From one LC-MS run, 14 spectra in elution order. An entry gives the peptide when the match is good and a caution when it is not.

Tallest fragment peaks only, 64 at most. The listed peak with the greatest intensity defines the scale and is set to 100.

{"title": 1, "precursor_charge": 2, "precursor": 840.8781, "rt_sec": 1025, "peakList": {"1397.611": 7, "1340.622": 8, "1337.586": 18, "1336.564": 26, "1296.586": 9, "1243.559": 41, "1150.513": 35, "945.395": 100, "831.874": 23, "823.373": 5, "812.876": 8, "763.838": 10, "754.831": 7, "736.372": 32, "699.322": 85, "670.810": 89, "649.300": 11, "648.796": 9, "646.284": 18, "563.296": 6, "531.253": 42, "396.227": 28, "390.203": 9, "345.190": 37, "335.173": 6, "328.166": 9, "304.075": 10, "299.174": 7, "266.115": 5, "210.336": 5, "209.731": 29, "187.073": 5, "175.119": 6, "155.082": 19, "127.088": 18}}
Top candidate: GPEGPP[Oxidation]GKP[Oxidation]GEDGEP[Oxidation]GR [0.75]; something else [0.25]
Peak identities:
127.088	a2
155.082	b2
175.119	y1
187.073	EG internal
266.115	b3-H2O
299.174	P[Oxidation]GK internal
328.166	y3-NH3
345.190	y3
396.227	PP[Oxidation]GK internal
531.253	y5
646.284	y6
670.810	y13++
699.322	y14++
736.372	b8
754.831	y15-H2O++
763.838	y15++
831.874	precursor-H2O++
945.395	y9
1150.513	b12
1243.559	y12
1336.564	b14
1340.622	y13
1397.611	y14

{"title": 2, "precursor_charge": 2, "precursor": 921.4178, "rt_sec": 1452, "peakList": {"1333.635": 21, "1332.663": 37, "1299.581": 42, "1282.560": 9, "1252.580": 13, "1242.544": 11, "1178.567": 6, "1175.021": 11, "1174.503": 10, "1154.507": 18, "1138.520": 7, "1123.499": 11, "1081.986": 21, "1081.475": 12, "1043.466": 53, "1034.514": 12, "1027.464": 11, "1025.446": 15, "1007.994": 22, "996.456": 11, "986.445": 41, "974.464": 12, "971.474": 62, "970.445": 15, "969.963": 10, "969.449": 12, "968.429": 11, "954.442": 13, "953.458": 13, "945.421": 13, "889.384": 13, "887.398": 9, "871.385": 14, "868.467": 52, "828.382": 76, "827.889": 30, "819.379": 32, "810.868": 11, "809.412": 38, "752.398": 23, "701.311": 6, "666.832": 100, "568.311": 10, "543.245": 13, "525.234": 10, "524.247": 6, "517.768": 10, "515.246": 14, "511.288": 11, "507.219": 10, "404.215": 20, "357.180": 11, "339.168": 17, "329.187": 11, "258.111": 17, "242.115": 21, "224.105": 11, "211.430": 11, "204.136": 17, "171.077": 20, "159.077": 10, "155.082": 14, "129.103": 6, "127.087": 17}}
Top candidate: GEP[Oxidation]GSVGAQGPP[Oxidation]GP[Oxidation]SGEEGK [0.35]; something else [0.65]
Peak identities:
129.103	y1-H2O
159.077	a2
204.136	y2
258.111	P[Oxidation]GS internal
357.180	P[Oxidation]GSV internal
515.246	a6
525.234	b6-H2O
543.245	b6
701.311	y7-H2O
819.379	y18-H2O++
828.382	y18++
871.385	y9-H2O
889.384	y9
968.429	y10-H2O
986.445	y10
1025.446	y11-H2O
1043.466	y11
1123.499	b13
1154.507	y12-NH3
1242.544	y13
1282.560	y14-NH3
1299.581	y14

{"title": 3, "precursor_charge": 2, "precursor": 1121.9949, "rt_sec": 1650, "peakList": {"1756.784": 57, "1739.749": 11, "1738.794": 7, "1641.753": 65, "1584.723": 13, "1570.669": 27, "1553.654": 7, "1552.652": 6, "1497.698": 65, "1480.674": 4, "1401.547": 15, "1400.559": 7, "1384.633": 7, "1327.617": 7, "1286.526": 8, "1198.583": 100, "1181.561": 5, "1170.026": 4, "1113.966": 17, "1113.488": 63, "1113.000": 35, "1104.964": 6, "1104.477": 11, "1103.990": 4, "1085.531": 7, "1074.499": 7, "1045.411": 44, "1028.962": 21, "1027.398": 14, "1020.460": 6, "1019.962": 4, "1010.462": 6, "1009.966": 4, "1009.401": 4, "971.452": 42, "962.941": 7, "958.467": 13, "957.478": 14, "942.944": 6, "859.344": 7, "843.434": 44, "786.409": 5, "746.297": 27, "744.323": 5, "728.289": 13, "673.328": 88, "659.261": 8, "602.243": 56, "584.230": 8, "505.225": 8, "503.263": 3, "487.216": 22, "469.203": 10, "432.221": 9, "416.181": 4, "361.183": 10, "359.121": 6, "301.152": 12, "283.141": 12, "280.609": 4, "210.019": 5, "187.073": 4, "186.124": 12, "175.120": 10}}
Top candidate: GEDGKDGSP[Oxidation]GEP[Oxidation]GANGLP[Oxidation]GAAGER [0.75]; something else [0.25]
Peak identities:
175.120	y1
186.124	GK internal
187.073	b2
301.152	DGK internal
359.121	b4
361.183	y3
416.181	DGKD internal
432.221	y4
469.203	b5-H2O
487.216	b5
503.263	y5
584.230	b6-H2O
602.243	b6
659.261	b7
673.328	y7
728.289	b8-H2O
746.297	b8
786.409	y8
843.434	y9
859.344	b9
942.944	y20++
957.478	y10
962.941	y21-NH3++
971.452	y21++
1019.962	y22-H2O++
1020.460	y22-NH3++
1027.398	b11-H2O
1028.962	y22++
1045.411	b11
1085.531	y12
1113.000	precursor-H2O++
1113.488	precursor-NH3++
1181.561	y13-NH3
1198.583	y13
1286.526	b14
1327.617	y14
1400.559	b15
1480.674	y16-NH3
1497.698	y16
1552.652	b17-H2O
1553.654	b17-NH3
1570.669	b17
1584.723	y17
1641.753	y18
1739.749	y19-NH3
1756.784	y19

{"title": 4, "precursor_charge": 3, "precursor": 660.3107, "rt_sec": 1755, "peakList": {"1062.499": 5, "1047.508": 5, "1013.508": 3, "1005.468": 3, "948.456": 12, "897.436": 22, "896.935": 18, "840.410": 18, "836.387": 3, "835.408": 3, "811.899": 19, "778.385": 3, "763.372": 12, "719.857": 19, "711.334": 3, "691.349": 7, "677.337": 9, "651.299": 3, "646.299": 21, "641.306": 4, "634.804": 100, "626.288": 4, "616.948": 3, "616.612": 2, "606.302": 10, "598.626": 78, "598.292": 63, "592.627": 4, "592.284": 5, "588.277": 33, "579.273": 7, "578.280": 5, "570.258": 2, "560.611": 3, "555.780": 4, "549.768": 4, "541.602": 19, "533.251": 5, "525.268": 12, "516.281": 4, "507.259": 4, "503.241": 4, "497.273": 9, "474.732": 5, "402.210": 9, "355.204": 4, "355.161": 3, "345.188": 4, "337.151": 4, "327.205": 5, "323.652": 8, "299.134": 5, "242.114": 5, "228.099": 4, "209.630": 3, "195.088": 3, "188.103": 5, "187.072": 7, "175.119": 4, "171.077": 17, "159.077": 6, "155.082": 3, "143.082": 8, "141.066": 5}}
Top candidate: GEP[Oxidation]GPSGLP[Oxidation]GPP[Oxidation]GERGGP[Oxidation]GSR [0.65]; something else [0.35]
Peak identities:
159.077	a2
175.119	y1
187.072	b2
228.099	GGP[Oxidation] internal
242.114	GPS internal
299.134	GPSG internal
355.161	P[Oxidation]GPS internal
525.268	P[Oxidation]GPSGL internal
549.768	y11++
560.611	y18+++
578.280	y12++
598.292	y19+++
598.626	y19+++ iso1
626.288	y13-NH3++
634.804	y13++
641.306	y20+++
691.349	y14++
711.334	b8
719.857	y15++
763.372	y16++
811.899	y17++
840.410	y18++
896.935	y19++
897.436	y19++ iso1

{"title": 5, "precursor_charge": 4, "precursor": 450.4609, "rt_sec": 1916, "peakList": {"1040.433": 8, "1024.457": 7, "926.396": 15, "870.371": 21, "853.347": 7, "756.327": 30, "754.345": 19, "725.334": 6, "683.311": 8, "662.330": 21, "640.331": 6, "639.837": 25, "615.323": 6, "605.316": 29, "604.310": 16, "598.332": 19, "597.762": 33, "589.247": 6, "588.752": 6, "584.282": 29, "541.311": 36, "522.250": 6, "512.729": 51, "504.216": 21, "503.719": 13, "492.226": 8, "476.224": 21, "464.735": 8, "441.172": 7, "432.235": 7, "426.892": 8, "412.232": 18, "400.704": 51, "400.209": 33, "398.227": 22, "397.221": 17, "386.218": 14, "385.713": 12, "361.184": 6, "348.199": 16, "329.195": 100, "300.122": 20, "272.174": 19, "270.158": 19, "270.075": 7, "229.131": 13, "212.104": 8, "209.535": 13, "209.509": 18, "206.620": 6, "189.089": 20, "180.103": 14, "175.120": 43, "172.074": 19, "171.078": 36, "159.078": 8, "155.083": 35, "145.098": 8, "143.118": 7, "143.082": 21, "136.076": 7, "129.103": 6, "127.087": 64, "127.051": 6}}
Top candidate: GPNGDAGRP[Oxidation]GEP[Oxidation]GLM[Oxidation]GP[Oxidation]R [0.70]; something else [0.30]
Peak identities:
127.087	a2
136.076	y2-NH3++
155.083	b2
175.120	y1
270.158	y2-H2O
300.122	P[Oxidation]GE internal
441.172	b5
492.226	y4
503.719	b11-H2O++
504.216	b11-NH3++
512.729	b11++
541.311	y5-CH4SO
588.752	b13-H2O++
589.247	b13-NH3++
597.762	b13++
598.332	y6-CH4SO
605.316	y5
662.330	y6
725.334	b8
756.327	b16++
1024.457	b11

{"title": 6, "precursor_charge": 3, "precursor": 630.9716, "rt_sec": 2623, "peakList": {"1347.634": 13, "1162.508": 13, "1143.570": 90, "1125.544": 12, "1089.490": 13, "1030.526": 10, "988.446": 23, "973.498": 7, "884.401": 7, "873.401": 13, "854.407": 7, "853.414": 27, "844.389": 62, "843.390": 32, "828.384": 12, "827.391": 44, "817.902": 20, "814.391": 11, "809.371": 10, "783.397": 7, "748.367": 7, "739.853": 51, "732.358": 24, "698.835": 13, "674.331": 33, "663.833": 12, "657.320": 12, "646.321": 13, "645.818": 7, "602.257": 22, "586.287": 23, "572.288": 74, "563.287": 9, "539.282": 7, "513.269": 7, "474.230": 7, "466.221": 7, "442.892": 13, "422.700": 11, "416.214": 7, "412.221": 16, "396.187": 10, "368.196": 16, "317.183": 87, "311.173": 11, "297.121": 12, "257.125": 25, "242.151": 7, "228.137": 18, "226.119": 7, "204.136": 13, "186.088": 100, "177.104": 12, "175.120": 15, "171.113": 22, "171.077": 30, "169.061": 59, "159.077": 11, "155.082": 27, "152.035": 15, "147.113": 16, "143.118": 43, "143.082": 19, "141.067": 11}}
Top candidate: GQAGVMGFP[Oxidation]GP[Oxidation]KGTAGEP[Oxidation]GK [0.75]; something else [0.25]
Peak identities:
141.067	GT-H2O internal
143.082	P[Oxidation]G-CO internal
147.113	y1
159.077	GT internal
169.061	b2-NH3
171.077	P[Oxidation]G internal
186.088	b2
204.136	y2
228.137	AGV internal
242.151	P[Oxidation]K internal
257.125	b3
297.121	b4-NH3
317.183	y3
396.187	b5-NH3
412.221	P[Oxidation]GP[Oxidation]K internal
563.287	y12-H2O++
572.288	y12++
645.818	y13++
657.320	y7-H2O
674.331	y14++
732.358	y8
739.853	y15++
817.902	y17++
843.390	b9-H2O
844.389	b18++
853.414	y18++
973.498	y10
1030.526	y11
1125.544	y12-H2O
1143.570	y12

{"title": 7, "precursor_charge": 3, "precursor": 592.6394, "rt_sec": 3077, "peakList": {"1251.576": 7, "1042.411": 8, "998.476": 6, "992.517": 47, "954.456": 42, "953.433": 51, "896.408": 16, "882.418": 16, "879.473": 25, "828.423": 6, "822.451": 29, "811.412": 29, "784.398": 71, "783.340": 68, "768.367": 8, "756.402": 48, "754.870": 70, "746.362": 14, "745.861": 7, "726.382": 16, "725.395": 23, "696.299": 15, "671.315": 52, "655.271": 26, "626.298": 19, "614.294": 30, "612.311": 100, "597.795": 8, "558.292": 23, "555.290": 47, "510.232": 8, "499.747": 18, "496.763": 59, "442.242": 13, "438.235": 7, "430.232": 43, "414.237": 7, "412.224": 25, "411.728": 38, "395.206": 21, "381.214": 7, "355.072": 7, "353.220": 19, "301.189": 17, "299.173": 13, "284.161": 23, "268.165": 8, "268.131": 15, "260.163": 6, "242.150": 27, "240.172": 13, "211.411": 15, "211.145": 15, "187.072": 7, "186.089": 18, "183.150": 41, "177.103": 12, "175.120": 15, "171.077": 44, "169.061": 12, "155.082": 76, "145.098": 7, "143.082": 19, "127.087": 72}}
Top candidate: GPIGSIGP[Oxidation]KGISGEDGYR [0.40]; something else [0.60]
Peak identities:
127.087	a2
155.082	b2
175.120	y1
240.172	a3
268.165	b3
284.161	IGP[Oxidation] internal
299.173	GP[Oxidation]K internal
395.206	y3
412.224	b5
510.232	y4
597.795	y11++
626.298	y12++
696.299	y6
745.861	y15-H2O++
746.362	y15-NH3++
754.870	y15++
783.340	y7
811.412	y16++
896.408	y8
953.433	y9
1251.576	y12

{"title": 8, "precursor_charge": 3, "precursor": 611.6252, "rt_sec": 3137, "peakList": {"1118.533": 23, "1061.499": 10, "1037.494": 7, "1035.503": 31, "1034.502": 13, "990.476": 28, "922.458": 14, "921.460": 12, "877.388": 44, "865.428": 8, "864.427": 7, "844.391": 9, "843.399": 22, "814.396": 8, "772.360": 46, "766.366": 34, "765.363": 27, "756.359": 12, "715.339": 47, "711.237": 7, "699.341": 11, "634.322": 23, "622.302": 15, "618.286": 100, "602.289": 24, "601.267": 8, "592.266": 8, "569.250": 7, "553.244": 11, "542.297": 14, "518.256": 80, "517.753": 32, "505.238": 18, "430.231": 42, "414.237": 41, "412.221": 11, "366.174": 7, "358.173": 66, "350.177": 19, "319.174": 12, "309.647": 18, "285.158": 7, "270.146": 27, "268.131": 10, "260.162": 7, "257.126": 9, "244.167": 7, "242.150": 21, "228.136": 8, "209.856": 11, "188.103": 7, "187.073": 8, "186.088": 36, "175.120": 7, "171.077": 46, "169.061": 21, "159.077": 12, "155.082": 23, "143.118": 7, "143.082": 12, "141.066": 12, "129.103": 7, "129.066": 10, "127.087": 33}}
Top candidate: GPP[Oxidation]GPMGPP[Oxidation]GLAGPP[Oxidation]GESGR [0.35]; something else [0.65]
Peak identities:
127.087	a2
129.066	AG internal
143.082	P[Oxidation]G-CO internal
155.082	b2
159.077	GE-CO internal
169.061	GE-H2O internal
171.077	P[Oxidation]G internal
175.120	y1
187.073	GE internal
242.150	GLA internal
268.131	b3
309.647	y6++
319.174	y3
358.173	y7++
412.221	P[Oxidation]GLAG internal
505.238	y5
553.244	b6
618.286	y6
715.339	y7
772.360	y8
843.399	y9
877.388	b10
990.476	b11
1118.533	b13

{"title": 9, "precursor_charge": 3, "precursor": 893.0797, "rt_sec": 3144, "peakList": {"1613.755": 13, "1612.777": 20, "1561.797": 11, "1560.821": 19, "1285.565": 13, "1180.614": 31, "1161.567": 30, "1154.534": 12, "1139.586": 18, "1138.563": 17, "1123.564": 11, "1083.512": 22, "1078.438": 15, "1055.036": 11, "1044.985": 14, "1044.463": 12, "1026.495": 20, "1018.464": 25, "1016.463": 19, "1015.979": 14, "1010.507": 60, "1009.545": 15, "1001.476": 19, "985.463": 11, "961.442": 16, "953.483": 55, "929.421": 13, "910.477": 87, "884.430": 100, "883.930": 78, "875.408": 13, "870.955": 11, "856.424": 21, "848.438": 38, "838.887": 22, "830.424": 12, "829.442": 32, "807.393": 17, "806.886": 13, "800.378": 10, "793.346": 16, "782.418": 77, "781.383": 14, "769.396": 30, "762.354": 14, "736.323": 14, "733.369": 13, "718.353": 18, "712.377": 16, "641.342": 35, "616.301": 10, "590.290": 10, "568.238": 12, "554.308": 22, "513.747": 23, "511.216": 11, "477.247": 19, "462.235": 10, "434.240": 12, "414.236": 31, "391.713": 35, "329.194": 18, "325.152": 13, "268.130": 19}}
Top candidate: GAP[Oxidation]GDRGEAGPP[Oxidation]GPAGFAGPP[Oxidation]GADGQP[Oxidation]GAK [0.15]; GAPGDRGEAGPP[Oxidation]GP[Oxidation]AGFAGPP[Oxidation]GADGQP[Oxidation]GAK [0.10]; GAP[Oxidation]GDRGEAGPPGP[Oxidation]AGFAGPP[Oxidation]GADGQP[Oxidation]GAK [0.10]; something else [0.65]
Peak identities (first sequence):
513.747	y11++
762.354	b17++
929.421	y10
961.442	y22++
1026.495	y11
1044.463	b24-NH3++
1083.512	y12
1154.534	y13

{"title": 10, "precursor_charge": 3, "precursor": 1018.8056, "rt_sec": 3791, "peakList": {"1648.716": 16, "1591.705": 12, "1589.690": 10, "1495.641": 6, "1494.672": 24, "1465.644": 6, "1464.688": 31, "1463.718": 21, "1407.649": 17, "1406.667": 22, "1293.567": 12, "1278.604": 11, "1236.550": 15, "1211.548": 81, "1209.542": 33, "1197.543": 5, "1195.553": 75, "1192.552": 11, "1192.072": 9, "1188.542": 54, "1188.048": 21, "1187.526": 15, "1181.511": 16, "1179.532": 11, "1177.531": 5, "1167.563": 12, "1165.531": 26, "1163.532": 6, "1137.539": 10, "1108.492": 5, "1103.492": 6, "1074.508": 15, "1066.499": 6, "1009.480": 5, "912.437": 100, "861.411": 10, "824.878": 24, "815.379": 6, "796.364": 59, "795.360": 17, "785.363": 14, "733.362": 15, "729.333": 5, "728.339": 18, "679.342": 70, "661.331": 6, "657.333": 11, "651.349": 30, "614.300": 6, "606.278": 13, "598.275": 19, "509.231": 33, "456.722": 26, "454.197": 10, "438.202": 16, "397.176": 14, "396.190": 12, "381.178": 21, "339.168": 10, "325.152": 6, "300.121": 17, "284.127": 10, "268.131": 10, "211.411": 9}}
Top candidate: GLP[Oxidation]GPP[Oxidation]GAP[Oxidation]GPQGFQGPPGEP[Oxidation]GEPGGSGPMGPR [0.35]; something else [0.65]
Peak identities:
268.131	P[Oxidation]GP internal
284.127	PGE internal
300.121	GEP[Oxidation] internal
325.152	GPP[Oxidation]G internal
339.168	PP[Oxidation]GA internal
381.178	P[Oxidation]GPP[Oxidation] internal
396.190	P[Oxidation]GPQ internal
438.202	P[Oxidation]GPP[Oxidation]G internal
454.197	PGEP[Oxidation]G internal
456.722	y10++
606.278	y13++
614.300	y6
651.349	a8
661.331	b8-H2O
679.342	b8
796.364	y17++
815.379	y9
824.878	y18++
912.437	y10
1074.508	b12
1103.492	y23++
1179.532	y25-H2O++
1188.542	y25++
1211.548	y13
1278.604	b14
1406.667	b15
1463.718	b16
1494.672	y16
1591.705	y17
1648.716	y18

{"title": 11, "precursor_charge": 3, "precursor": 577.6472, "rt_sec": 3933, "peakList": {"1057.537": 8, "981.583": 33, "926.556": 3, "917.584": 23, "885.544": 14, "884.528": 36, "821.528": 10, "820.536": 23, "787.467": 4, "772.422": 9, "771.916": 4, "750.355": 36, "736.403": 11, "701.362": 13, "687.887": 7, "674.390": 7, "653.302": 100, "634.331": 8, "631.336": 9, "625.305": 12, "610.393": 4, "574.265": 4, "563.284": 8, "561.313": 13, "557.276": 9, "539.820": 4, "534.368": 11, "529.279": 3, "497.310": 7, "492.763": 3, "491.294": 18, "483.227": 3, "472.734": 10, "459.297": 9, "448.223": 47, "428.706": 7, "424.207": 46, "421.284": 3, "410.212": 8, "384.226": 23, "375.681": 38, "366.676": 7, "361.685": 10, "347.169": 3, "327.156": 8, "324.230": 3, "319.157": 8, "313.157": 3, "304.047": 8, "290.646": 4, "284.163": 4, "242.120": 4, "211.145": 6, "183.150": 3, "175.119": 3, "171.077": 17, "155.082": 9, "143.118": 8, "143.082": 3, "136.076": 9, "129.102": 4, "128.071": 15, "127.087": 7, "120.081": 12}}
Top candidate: GDRGPP[Oxidation]GPPPLILP[Oxidation]GMK [0.60]; GDRGPP[Oxidation]GPPPLILPGM[Oxidation]K [0.15]; something else [0.25]
Peak identities (first sequence):
127.087	GP-CO internal
129.102	y1-H2O
143.082	P[Oxidation]G-CO internal
155.082	GP internal
171.077	P[Oxidation]G internal
183.150	PL-CO internal
211.145	PL internal
242.120	b5++
284.163	LP[Oxidation]G internal
324.230	PLI internal
327.156	b7++
366.676	b8-H2O++
375.681	b8++
421.284	PPLI internal
424.207	b9++
448.223	y4
472.734	b10++
483.227	b5
491.294	y9++
529.279	b11++
534.368	PPLIL internal
539.820	y10++
561.313	y5
625.305	a7
653.302	b7
674.390	y6
750.355	b8
787.467	y7
884.528	y8
981.583	y9
1057.537	b11

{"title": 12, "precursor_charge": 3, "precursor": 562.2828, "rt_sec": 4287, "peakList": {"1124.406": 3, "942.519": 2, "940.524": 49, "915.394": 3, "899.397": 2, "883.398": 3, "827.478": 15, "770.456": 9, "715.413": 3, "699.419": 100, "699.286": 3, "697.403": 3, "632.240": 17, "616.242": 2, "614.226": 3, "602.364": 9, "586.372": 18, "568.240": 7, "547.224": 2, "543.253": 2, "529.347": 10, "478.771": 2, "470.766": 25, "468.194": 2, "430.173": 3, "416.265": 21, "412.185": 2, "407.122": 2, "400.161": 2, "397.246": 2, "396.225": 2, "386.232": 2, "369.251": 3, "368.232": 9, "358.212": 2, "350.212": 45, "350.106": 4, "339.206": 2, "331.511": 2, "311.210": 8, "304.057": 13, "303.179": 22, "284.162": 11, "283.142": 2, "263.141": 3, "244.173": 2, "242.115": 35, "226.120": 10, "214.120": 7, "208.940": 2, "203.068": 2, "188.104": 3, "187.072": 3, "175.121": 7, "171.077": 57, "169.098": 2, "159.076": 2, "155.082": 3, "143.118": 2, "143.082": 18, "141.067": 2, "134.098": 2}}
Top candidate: no confident match

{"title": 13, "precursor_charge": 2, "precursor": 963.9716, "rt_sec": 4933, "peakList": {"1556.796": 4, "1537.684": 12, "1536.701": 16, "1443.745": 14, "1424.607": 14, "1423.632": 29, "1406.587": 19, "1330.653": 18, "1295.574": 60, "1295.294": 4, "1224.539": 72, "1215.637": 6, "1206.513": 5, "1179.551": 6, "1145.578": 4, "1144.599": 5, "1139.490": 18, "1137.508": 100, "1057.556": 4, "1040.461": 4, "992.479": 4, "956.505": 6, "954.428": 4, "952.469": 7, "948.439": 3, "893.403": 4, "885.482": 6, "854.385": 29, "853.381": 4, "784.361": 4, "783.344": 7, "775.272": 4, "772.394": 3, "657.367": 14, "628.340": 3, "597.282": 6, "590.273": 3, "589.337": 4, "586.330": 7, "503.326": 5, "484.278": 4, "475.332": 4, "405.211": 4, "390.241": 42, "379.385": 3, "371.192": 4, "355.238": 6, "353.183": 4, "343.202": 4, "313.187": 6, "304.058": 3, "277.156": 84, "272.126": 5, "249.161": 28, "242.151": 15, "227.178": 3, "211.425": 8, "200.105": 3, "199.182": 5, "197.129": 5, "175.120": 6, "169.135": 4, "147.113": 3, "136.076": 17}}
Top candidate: LYILQASPADAGEYVC[Carbamidomethyl]R at M+1 [0.60]; LYILQ[Deamidated]ASPADAGEYVC[Carbamidomethyl]R [0.30]
Peak identities (first sequence):
136.076	Y immonium
175.120	y1
199.182	IL-CO internal
200.105	QA internal
227.178	IL internal
242.151	LQ internal
249.161	a2
277.156	b2
313.187	LQA internal
355.238	ILQ internal
390.241	b3
475.332	a4
503.326	b4
597.282	y4
783.344	y6
854.385	y7
1040.461	y9
1137.508	y10
1224.539	y11
1295.574	y12
1423.632	y13

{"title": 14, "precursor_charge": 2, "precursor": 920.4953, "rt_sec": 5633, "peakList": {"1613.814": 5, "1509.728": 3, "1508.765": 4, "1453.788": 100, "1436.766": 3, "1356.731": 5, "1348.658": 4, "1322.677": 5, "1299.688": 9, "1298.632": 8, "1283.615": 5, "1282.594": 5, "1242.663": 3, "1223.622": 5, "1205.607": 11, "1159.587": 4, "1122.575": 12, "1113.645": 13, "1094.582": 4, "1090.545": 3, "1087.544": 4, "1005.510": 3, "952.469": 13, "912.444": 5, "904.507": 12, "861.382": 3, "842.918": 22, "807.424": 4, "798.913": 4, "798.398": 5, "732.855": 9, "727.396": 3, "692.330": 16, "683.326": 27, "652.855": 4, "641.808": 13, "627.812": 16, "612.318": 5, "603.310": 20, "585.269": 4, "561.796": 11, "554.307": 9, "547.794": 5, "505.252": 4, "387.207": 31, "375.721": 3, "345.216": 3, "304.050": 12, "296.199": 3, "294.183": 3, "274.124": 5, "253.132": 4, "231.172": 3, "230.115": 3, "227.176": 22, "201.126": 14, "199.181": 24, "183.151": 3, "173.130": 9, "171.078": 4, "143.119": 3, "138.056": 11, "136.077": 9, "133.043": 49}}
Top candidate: ILC[Carbamidomethyl]PGGEGFRPNPITVI [0.99]
Modified residues: carbamidomethylation on C3; Precursor mass error: +2.6 ppm; Residues whose order the peaks leave open: G6-E7, G8-R10, P11-N12, P13-I14, V16-I17
Peak identities:
133.043	C(cam) immonium
199.181	a2
227.176	b2
231.172	y2
387.207	b3
727.396	y14++
798.398	y15-H2O++
807.424	y15++
1087.544	b10
1113.645	y10
1298.632	b12
1299.688	y12
1356.731	y13
1436.766	y14-NH3
1453.788	y14
1508.765	b14
1613.814	y15

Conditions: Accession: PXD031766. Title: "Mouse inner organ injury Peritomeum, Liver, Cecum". Material from Mus musculus was analysed. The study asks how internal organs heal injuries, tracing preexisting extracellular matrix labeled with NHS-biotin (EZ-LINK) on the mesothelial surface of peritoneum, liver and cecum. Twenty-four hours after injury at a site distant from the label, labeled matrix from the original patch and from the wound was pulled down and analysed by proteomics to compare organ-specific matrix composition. Sample conditions: strain: C57BL/6J; genotype: wild type; material: peritoneum; site: original labeled patch; treatment: surface matrix labeling with NHS-biotin and distant injury; time: 24 hours post injury; extract: streptavidin pulldown of biotin-labeled matrix. Peptides were generated by digestion with trypsin. Spectra from Q Exactive HF, fragmentation method HCD.